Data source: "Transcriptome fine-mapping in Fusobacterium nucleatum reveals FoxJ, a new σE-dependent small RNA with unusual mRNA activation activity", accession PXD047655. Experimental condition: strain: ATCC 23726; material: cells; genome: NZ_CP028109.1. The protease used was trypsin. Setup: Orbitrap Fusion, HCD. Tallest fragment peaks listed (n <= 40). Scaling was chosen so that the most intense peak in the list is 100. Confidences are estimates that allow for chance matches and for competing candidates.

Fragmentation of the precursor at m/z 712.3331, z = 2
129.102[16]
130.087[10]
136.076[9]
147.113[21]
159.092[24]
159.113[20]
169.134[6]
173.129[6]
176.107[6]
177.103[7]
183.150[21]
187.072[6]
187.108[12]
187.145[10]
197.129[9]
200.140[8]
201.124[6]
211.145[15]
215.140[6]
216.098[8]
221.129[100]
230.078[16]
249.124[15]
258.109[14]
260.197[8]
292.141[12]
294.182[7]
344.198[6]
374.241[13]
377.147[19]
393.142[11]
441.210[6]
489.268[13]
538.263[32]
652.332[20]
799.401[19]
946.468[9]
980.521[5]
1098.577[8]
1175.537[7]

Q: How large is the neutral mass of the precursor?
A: 1422.652 Da, i.e. (m/z − 1.00728) × 2.

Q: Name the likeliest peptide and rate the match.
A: TFNDFFYDNLK
How sure: 99%
Also possible: none found

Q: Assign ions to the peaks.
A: y1+ 147.11, y2+ 260.20, y3+ 374.24, y4+ 489.27, y5+ 652.33, y6+ 799.40, y7+ 946.47, y9+ 1175.54, b2+ 249.12, y1-H2O+ 129.10, y1-NH3+ 130.09, a2+ 221.13, int(ND) 230.08, int(FND) 377.15, int(YDN) 393.14, imm. Y 136.08